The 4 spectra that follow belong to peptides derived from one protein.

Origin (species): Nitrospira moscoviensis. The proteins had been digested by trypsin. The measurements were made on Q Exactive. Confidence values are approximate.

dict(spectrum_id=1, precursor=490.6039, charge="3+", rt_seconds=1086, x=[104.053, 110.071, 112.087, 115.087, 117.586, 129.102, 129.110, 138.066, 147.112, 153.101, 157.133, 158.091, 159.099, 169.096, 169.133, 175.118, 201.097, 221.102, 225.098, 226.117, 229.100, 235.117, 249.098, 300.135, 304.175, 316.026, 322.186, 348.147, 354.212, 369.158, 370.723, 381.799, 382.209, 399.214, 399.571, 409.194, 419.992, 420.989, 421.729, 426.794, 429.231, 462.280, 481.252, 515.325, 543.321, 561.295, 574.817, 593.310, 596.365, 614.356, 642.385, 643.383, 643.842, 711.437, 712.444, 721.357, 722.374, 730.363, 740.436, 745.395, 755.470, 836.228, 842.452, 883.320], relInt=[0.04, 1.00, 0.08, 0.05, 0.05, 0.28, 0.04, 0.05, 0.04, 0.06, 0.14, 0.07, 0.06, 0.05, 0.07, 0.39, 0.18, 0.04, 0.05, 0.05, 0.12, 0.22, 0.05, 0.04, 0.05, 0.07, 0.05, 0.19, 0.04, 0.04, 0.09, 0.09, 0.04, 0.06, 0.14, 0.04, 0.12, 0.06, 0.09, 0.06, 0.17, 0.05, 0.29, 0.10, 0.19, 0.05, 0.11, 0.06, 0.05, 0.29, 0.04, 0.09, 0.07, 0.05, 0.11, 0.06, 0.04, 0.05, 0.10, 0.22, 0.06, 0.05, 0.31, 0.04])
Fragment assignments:
y1 +R: 175.118
y4 +NII: 515.325
y5 +Q: 643.383
y6 +P: 740.436
y6++: 370.723
y9++ +DRH: 574.817
y10+++ +H: 429.231
b3 +ALH: 322.186
b5 +DR: 593.310
b6 +H: 730.363
y1-NH3: 158.091
b3-H2O: 304.175
a2: 157.133
HDR internal: 409.194
immonium H: 110.071
immonium R-NH3: 112.087
Proposed sequence: ALHDRHPQNIIR [firm]
Likely co-fragmented peptide: HPMAPALSR, 2+, precursor 490.26. Ions: b2 235.117, y5 543.321, y6 614.356, y7 745.395, y8 842.452

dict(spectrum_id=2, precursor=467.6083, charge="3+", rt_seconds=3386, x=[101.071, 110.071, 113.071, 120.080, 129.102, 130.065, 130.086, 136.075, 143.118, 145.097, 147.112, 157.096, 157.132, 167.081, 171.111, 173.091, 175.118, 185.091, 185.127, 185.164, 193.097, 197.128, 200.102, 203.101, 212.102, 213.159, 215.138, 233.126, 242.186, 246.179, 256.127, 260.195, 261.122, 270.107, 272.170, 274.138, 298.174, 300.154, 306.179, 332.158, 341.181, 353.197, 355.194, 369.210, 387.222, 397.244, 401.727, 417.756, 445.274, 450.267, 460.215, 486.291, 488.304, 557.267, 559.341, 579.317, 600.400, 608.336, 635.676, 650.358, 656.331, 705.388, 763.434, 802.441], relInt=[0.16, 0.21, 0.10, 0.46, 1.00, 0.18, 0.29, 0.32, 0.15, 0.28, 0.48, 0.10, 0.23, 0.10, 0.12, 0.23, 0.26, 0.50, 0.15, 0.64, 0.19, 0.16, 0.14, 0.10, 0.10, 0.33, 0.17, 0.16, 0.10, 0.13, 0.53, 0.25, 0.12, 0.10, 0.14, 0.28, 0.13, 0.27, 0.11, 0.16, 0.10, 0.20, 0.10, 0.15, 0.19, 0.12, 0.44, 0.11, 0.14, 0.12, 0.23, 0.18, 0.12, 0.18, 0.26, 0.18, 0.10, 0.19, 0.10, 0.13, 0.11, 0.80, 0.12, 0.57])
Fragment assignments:
y1 +K: 147.112
y2 +V: 246.179
y4 +AQ: 445.274
y5 +Y: 608.336
y6 +P: 705.388
y6++: 353.197
y7 +P: 802.441
y7++: 401.727
b2 +VI: 213.159
b5 +TTA: 486.291
y1-H2O: 129.102
y1-NH3: 130.086
b4-H2O: 397.244
a2: 185.164
TTA-H2O internal: 256.127
TTA internal: 274.138
PYA internal: 332.158
ITTA internal: 387.222
PYAQ internal: 460.215
PPYAQ internal: 557.267
immonium Q: 101.071
immonium Y: 136.075
Proposed sequence: VITTALPPYAQVK [firm]

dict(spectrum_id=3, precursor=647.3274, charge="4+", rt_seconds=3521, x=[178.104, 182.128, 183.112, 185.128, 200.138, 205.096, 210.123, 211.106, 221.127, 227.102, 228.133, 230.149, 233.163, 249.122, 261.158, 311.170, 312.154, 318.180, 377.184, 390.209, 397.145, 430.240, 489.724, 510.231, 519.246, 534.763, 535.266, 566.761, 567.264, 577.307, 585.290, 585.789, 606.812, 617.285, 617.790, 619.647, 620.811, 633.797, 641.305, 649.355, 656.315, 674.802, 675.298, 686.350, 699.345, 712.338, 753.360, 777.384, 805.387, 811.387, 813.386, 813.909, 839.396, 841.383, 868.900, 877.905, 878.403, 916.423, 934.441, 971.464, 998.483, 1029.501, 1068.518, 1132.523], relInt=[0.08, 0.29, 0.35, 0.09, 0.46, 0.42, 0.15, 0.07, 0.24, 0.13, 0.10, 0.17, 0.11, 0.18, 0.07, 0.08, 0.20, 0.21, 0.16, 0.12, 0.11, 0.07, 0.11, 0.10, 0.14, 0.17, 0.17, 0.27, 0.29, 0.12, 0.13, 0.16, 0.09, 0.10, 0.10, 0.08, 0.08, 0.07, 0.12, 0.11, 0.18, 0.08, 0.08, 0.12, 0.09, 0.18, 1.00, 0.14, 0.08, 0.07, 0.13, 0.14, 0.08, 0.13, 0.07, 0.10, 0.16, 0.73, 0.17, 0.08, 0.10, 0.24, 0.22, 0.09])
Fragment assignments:
y3 +NTR: 390.209
y4 +E: 519.246
y5 +H: 656.315
y6 +P: 753.360
y6++: 377.184
y7 +Y: 916.423
y8 +I: 1029.501
y14++: 813.386
y15++ +E: 877.905
y16++ +L: 934.441
y17++ +K: 998.483
b2 +GF: 205.096
b3 +L: 318.180
y15-H2O++: 868.900
DSGH internal: 397.145
y15++ M+1: 878.403
Proposed sequence: GFLATTKLESLDSGHIYPHENTR [firm]

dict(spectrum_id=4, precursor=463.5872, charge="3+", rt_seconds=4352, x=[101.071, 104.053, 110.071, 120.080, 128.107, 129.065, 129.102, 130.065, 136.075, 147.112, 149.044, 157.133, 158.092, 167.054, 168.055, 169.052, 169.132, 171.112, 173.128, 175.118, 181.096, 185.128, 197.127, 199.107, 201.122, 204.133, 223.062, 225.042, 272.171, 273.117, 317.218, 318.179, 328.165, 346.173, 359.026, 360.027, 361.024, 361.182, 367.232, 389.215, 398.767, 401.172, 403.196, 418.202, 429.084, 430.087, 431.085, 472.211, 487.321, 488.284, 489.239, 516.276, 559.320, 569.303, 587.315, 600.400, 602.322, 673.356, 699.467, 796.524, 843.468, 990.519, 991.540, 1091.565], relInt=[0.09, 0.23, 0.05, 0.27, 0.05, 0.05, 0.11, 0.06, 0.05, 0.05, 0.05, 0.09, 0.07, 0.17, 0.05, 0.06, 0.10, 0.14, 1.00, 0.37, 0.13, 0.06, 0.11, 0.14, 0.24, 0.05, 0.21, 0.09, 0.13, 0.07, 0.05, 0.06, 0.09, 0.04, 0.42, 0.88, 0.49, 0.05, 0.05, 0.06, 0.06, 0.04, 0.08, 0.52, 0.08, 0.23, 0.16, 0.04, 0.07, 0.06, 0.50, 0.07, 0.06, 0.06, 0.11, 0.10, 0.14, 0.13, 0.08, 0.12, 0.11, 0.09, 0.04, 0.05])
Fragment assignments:
y1 +R: 175.118
y3 +AD: 361.182
y3++: 181.096
y4 +G: 418.202
y5 +A: 489.239
y6 +L: 602.322
y7 +A: 673.356
y9 +GL: 843.468
y10 +F: 990.519
y11 +T: 1091.565
b2 +TV: 201.122
y1-NH3: 158.092
y2-NH3: 273.117
y4-NH3: 401.172
y5-NH3: 472.211
a2: 173.128
AG-CO internal: 101.071
AG internal: 129.065
LA-CO internal: 157.133
VP-CO internal: 169.132
GL internal: 171.112
LA internal: 185.128
VP internal: 197.127
PT internal: 199.107
FGL internal: 318.179
PTF-H2O internal: 328.165
PTF internal: 346.173
FGLA internal: 389.215
PTFG internal: 403.196
PTFGL internal: 516.276
PTFGLA internal: 587.315
immonium F: 120.080
Proposed sequence: TVPTFGLALAGADR [firm]

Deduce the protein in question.
DUF1015 domain-containing protein (NITMOv2_3738, A0A0K2GH05).

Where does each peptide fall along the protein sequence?
ALHDRHPQNIIR (38-49), GFLATTKLESLDSGHIYPHENTR (113-135), VITTALPPYAQVK (270-282), TVPTFGLALAGADR (318-331).

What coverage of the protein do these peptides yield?
62 of 440 residues covered (14%).